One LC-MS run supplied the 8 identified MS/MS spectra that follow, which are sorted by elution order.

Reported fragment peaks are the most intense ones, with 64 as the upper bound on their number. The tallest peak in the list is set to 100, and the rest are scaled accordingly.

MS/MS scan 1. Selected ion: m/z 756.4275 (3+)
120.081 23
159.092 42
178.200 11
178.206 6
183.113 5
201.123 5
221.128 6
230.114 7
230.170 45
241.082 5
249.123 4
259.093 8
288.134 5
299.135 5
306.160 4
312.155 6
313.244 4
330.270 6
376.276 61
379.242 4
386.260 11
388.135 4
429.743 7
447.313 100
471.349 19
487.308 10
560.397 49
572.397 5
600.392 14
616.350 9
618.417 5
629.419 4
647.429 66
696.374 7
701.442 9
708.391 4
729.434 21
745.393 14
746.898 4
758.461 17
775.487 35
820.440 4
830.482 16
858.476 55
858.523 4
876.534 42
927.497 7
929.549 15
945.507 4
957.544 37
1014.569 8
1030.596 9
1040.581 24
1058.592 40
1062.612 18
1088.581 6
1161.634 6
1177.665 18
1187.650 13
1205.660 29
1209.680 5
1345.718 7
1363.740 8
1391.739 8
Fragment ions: 376.276 (y1 +K[TMT6plex]); 447.313 (y2 +A); 560.397 (y3 +L); 647.429 (y4 +S); 775.487 (y5 +Q); 876.534 (y6 +T); 1062.612 (y7 +W); 1209.680 (y8 +F); 471.349 (b2 +LK[TMT6plex]); 600.392 (b3 +E); 729.434 (b4 +E); 858.476 (b5 +E); 429.743 (b5^2); 957.544 (b6 +V); 1058.592 (b7 +T); 1205.660 (b8 +F); 1391.739 (b9 +W); 696.374 (b9^2); 746.898 (b10^2 +T); 629.419 (y4-H2O); 758.461 (y5-NH3); 379.242 (y5-H2O^2); 858.523 (y6-H2O); 1040.581 (b7-H2O); 1187.650 (b8-H2O); 572.397 (a3); 701.442 (a4); 830.482 (a5); 929.549 (a6); 1030.596 (a7); 1177.665 (a8); 1363.740 (a9); 183.113 (internal VT-H2O); 201.123 (internal VT); 221.128 (internal TF-CO); 230.114 (internal TQ); 241.082 (internal EE-H2O); 249.123 (internal TF); 259.093 (internal EE); 288.134 (internal WT); 388.135 (internal EEE); 487.308 (internal K[TMT6plex]E); 616.350 (internal K[TMT6plex]EE); 745.393 (internal K[TMT6plex]EEE); 120.081 (immonium F); 159.092 (immonium W); 230.170 (whole tag)
Candidate sequences: {"LK[TMT6plex]EEEVTFWTQSLAK[TMT6plex]": 0.99}

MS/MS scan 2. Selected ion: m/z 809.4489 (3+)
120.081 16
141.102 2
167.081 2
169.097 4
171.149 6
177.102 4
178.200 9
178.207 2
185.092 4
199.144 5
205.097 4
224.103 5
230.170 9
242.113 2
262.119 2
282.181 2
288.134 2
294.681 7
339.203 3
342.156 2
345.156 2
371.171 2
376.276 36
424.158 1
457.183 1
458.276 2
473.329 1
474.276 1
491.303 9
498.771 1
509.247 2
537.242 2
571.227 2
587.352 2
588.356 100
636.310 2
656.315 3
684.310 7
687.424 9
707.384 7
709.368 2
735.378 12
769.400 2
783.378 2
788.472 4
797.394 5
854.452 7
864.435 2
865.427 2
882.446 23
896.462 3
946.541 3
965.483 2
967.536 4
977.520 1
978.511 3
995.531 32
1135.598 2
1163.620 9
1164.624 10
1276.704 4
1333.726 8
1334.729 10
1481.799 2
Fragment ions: 376.276 (y1 +K[TMT6plex]); 491.303 (y2 +D); 588.356 (y3 +P); 294.681 (y3^2); 687.424 (y4 +V); 788.472 (y5 +T); 946.541 (y7 +GT); 199.144 (b2 +VV); 735.378 (b7); 882.446 (b8 +F); 995.531 (b9 +I); 1163.620 (b11 +PA); 1276.704 (b12 +L); 1333.726 (b13 +G); 474.276 (y2-NH3); 864.435 (b8-H2O); 865.427 (b8-NH3); 977.520 (b9-H2O); 978.511 (b9-NH3); 171.149 (a2); 707.384 (a7); 854.452 (a8); 967.536 (a9); 141.102 (internal PA-CO); 169.097 (internal PA); 177.102 (internal GF-CO); 205.097 (internal GF); 262.119 (internal GFG); 282.181 (internal IPA); 339.203 (internal PALG); 342.156 (internal GHF); 424.158 (internal NDGH); 457.183 (internal DGHF); 120.081 (immonium F); 230.170 (whole tag); 1164.624 (b11 iso1); 1334.729 (b13 iso1)
Candidate sequences: {"VVLNDGHFIPALGFGTTVPDK[TMT6plex]": 0.99}

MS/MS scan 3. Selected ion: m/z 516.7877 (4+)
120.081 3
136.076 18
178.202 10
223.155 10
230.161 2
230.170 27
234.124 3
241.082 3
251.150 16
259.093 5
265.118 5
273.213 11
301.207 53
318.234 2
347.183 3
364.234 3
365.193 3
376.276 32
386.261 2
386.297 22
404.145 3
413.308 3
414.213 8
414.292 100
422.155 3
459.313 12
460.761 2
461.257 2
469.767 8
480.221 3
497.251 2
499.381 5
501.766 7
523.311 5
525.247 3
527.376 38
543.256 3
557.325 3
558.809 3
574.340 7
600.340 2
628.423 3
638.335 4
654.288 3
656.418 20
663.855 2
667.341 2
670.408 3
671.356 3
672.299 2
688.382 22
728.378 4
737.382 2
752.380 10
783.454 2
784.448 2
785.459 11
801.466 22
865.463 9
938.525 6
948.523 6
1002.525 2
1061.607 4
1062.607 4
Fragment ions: 376.276 (y1 +K[TMT6plex]); 523.311 (y2 +M[Oxidation]); 638.335 (y3 +D); 752.380 (y4 +N); 865.463 (y5 +L); 1002.525 (y6 +H); 501.766 (y6^2); 301.207 (b1 +[TMT6plex]-A); 414.292 (b2 +I); 527.376 (b3 +I); 656.418 (b4 +E); 785.459 (b5 +E); 948.523 (b6 +Y); 1061.607 (b7 +L); 459.313 (y2-CH4SO); 574.340 (y3-CH4SO); 801.466 (y5-CH4SO); 938.525 (y6-CH4SO); 469.767 (y6-CH4SO^2); 273.213 (a1); 386.297 (a2); 499.381 (a3); 628.423 (a4); 688.382 (parent^3); 223.155 (internal LH-CO); 241.082 (internal EE-H2O); 251.150 (internal LH); 259.093 (internal EE); 364.234 (internal LHL); 365.193 (internal HLN); 404.145 (internal EEY-H2O); 414.213 (internal YLH); 422.155 (internal EEY); 480.221 (internal HLND); 543.256 (internal EYLH); 136.076 (immonium Y); 230.170 (whole tag); 1062.607 (b7 iso1)
Candidate sequences: {"[TMT6plex]-AIIEEYLHLNDM[Oxidation]K[TMT6plex] at M+1": 0.99}

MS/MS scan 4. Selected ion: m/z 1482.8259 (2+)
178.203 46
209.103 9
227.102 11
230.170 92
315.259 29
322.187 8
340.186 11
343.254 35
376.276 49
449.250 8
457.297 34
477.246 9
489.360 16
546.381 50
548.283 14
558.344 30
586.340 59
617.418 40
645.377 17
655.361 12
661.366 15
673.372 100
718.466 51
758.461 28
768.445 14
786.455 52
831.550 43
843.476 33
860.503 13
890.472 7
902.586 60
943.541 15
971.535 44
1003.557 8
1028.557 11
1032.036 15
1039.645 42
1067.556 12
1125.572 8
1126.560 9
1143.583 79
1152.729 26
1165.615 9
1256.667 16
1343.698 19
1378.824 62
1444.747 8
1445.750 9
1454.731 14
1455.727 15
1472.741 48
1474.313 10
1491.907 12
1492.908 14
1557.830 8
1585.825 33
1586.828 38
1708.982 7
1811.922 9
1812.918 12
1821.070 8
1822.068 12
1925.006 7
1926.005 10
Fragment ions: 376.276 (y1 +K[TMT6plex]); 489.360 (y2 +L); 546.381 (y3 +G); 617.418 (y4 +A); 718.466 (y5 +T); 831.550 (y6 +L); 902.586 (y7 +A); 1039.645 (y8 +H); 1152.729 (y9 +L); 1378.824 (y11 +PE); 1491.907 (y12 +L); 1821.070 (y15 +LSE); 343.254 (b1 +[TMT6plex]-I); 457.297 (b2 +N); 586.340 (b3 +E); 673.372 (b4 +S); 786.455 (b5 +I); 843.476 (b6 +G); 971.535 (b7 +Q); 1028.557 (b8 +G); 1143.583 (b9 +D); 1256.667 (b10 +L); 1343.698 (b11 +S); 1472.741 (b12 +E); 1585.825 (b13 +L); 1811.922 (b15 +PE); 1925.006 (b16 +L); 655.361 (b4-H2O); 768.445 (b5-H2O); 1125.572 (b9-H2O); 1126.560 (b9-NH3); 1454.731 (b12-H2O); 1455.727 (b12-NH3); 1165.615 (b20-NH3^2); 315.259 (a1); 558.344 (a3); 645.377 (a4); 758.461 (a5); 943.541 (a7); 1444.747 (a12); 1557.830 (a13); 209.103 (internal HA); 227.102 (internal PE); 322.187 (internal LHA); 340.186 (internal ELP); 477.246 (internal PELH); 548.283 (internal PELHA); 661.366 (internal PELHAL); 230.170 (whole tag); 1445.750 (a12 iso1); 1492.908 (y12 iso1); 1586.828 (b13 iso1); 1812.918 (b15 iso1); 1822.068 (y15 iso1); 1926.005 (b16 iso1)
Candidate sequences: {"[TMT6plex]-INESIGQGDLSELPELHALTAGLK[TMT6plex] at M+1": 0.99}

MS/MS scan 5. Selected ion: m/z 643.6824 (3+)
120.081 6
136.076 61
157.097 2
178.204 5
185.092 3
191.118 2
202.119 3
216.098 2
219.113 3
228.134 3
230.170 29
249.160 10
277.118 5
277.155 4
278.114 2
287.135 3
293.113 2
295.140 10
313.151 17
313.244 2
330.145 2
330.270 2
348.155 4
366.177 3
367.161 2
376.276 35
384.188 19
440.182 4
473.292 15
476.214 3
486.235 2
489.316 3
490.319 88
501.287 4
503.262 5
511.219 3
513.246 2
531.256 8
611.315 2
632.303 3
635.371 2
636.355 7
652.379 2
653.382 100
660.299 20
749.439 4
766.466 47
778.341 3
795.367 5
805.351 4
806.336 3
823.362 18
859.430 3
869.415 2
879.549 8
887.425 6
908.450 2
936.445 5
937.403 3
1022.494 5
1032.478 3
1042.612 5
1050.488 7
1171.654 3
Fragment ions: 376.276 (y1 +K[TMT6plex]); 490.319 (y2 +N); 653.382 (y3 +Y); 766.466 (y4 +L); 879.549 (y5 +I); 1042.612 (y6 +Y); 1171.654 (y7 +E); 228.134 (b3 +GGL); 611.315 (b7); 887.425 (b9 +FE); 1050.488 (b10 +Y); 473.292 (y2-NH3); 635.371 (y3-H2O); 636.355 (y3-NH3); 749.439 (y4-NH3); 869.415 (b9-H2O); 1032.478 (b10-H2O); 859.430 (a9); 1022.494 (a10); 157.097 (internal PS-CO); 185.092 (internal PS); 191.118 (internal AF-CO); 216.098 (internal SQ); 219.113 (internal AF); 249.160 (internal YI-CO); 277.118 (internal FE); 277.155 (internal YI); 278.114 (internal YN); 287.135 (internal SQA); 293.113 (internal EY); 295.140 (internal PSQ-H2O); 313.151 (internal PSQ); 330.145 (internal AFE-H2O); 348.155 (internal AFE); 384.188 (internal PSQA); 440.182 (internal FEY); 476.214 (internal QAFE); 511.219 (internal AFEY); 531.256 (internal PSQAF); 660.299 (internal PSQAFE); 120.081 (immonium F); 136.076 (immonium Y); 230.170 (whole tag)
Candidate sequences: {"GGLPSQAFEYILYNK[TMT6plex]": 0.99}

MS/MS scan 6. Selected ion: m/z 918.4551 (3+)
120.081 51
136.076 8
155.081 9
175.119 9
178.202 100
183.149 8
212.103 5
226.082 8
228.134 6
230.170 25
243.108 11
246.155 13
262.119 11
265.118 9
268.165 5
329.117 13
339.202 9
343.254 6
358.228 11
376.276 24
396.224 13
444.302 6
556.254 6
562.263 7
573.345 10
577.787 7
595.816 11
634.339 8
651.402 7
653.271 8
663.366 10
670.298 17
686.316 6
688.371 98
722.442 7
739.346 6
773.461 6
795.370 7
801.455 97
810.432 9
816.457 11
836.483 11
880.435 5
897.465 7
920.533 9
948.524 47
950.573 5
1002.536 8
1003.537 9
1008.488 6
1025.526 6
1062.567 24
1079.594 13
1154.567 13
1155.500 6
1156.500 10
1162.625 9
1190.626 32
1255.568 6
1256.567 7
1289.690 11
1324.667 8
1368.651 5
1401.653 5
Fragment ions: 329.117 (y2 +M[Oxidation]Y); 795.370 (y7); 343.254 (b1 +[TMT6plex]-L); 444.302 (b2 +T); 573.345 (b3 +E); 688.371 (b4 +D); 801.455 (b5 +L); 948.524 (b6 +F); 1062.567 (b7 +N); 1190.626 (b8 +Q); 1289.690 (b9 +V); 265.118 (y2-CH4SO); 773.461 (a5); 920.533 (a6); 1162.625 (a8); 155.081 (internal PG); 212.103 (internal NP); 228.134 (internal QV); 243.108 (internal NQ); 262.119 (internal FN); 268.165 (internal PGI); 339.202 (internal PLQ); 396.224 (internal PGIQ); 556.254 (internal PGIQC[Carbamidomethyl]); 670.298 (internal PGIQC[Carbamidomethyl]N); 120.081 (immonium F); 136.076 (immonium Y); 230.170 (whole tag)
Candidate sequences: {"[TMT6plex]-LTEDLFNQVPGIQC[Carbamidomethyl]NPLQGAM[Oxidation]Y": 0.99}

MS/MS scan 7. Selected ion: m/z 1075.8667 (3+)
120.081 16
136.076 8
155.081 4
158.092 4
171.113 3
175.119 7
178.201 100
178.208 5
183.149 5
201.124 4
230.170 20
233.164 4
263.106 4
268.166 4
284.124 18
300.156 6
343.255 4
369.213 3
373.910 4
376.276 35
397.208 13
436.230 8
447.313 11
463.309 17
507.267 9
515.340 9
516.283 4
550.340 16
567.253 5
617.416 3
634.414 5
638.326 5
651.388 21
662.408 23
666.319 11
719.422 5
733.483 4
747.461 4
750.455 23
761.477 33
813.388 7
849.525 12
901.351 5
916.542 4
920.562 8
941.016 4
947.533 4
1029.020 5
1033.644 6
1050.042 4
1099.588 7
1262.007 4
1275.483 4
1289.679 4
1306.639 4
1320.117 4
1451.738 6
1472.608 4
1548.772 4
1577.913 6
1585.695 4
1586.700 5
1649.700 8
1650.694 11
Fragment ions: 376.276 (y1 +K[TMT6plex]); 463.309 (y2 +S); 550.340 (y3 +S); 651.388 (y4 +T); 750.455 (y5 +V); 849.525 (y6 +V); 920.562 (y7 +A); 1033.644 (y8 +L); 567.253 (b6); 666.319 (b7 +V); 813.388 (b8 +F); 1649.700 (b15); 1472.608 (b14-CH4SO); 1585.695 (b15-CH4SO); 638.326 (a7); 268.166 (internal LPG); 284.124 (internal PGE); 300.156 (internal EAV); 397.208 (internal LPGE); 120.081 (immonium F); 230.170 (whole tag); 1586.700 (b15-CH4SO iso1); 1650.694 (b15 iso1)
Candidate sequences: {"HATGEAVFC[Carbamidomethyl]DDM[Oxidation]SVLPGELFLAVVTSSK[TMT6plex]": 0.85, "something unlisted": 0.15}

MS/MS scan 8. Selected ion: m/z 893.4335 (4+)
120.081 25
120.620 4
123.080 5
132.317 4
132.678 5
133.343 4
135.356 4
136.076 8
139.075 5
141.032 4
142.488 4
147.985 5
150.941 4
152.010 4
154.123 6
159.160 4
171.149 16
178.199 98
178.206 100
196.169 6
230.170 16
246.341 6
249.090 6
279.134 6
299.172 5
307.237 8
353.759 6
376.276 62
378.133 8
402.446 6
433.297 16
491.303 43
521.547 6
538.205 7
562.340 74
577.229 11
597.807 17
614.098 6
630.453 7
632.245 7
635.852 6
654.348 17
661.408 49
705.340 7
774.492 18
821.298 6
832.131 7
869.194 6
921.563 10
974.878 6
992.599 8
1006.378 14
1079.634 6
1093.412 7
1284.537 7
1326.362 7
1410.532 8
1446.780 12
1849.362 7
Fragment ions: 376.276 (y1 +K[TMT6plex]); 491.303 (y2 +D); 562.340 (y3 +A); 661.408 (y4 +V); 774.492 (y5 +L); 921.563 (y6 +F); 992.599 (y7 +A); 1079.634 (y8 +S); 1446.780 (y11 +GFY); 249.090 (b2 +M[Oxidation]T); 378.133 (b3 +E); 577.229 (b5 +AQ); 821.298 (b7 +ED); 1006.378 (b9 +GQ); 1093.412 (b10 +S); 1410.532 (b13 +TSE); 299.172 (internal IGQ); 120.081 (immonium F); 136.076 (immonium Y); 230.170 (whole tag)
Candidate sequences: {"M[Oxidation]TEAQEDGQSTSELIGQFGVGFYSAFLVADK[TMT6plex]": 0.99}

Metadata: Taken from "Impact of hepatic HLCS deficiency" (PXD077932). The sample under study is from Mus musculus. Sample details: run type: fraction series; material: liver; genotype: Hlcs floxed; time: 24 h fasted; tmt mix: eGFP-injected control and iCre-injected Hlcs liver knockout; fraction: 7. Proteolysis: trypsin. Recorded with HCD fragmentation (instrument: Orbitrap Fusion Lumos).